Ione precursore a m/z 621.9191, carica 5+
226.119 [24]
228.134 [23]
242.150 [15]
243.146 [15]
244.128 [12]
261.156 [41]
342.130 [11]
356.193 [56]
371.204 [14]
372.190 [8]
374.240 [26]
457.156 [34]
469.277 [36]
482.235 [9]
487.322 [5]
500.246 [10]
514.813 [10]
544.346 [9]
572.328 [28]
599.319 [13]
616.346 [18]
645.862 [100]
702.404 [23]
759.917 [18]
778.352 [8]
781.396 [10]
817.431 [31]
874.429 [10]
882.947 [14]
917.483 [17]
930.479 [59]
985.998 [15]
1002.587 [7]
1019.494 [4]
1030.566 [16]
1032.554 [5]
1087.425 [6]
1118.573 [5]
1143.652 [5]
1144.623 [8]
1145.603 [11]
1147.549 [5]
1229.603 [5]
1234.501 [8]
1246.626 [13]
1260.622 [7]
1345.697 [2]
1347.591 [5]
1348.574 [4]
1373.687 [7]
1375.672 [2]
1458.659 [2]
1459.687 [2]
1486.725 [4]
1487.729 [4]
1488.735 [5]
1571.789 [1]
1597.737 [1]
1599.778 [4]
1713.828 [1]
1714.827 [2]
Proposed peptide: NLQLFMENKQPEDDLFDRLNTGILNK (confidence 0.99)
Formula: C136H217N37O44S
Theoretical neutral mass: 3104.5601 Da
Precursor error: -0.3 ppm
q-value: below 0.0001
Protein match: DNA topoisomerase 1 (Top1, Q04750)
Species: Mus musculus
Observed mass: 3104.559 Da
Order taken from the database: N1-L2, M6-K9, P11-E12, R18-T21, N25-K26
Labelled peaks: 226.119 (int. QP); 228.134 (b2); 242.150 (int. LQ); 243.146 (y2-H2O); 244.128 (y2-NH3); 261.156 (y2); 342.130 (int. PED); 356.193 (b3); 371.204 (int. NKQ); 372.190 (int. ENK); 374.240 (y3); 457.156 (int. PEDD); 469.277 (b4); 487.322 (y4); 500.246 (int. ENKQ); 514.813 (y9^2); 544.346 (y5); 572.328 (y10^2); 599.319 (b5-NH3); 616.346 (b5); 645.862 (y11^2); 702.404 (y12^2); 759.917 (y13^2); 817.431 (y14^2); 930.479 (y16^2); 985.998 (y17-NH3^2); 1118.573 (b9); 1143.652 (y10); 1229.603 (b10-NH3); 1246.626 (b10)

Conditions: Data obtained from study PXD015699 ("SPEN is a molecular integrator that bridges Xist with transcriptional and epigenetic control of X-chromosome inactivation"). The material is from Mus musculus. Protein cleavage by trypsin. The instrument was Q Exactive HF-X, and the fragmentation method was HCD.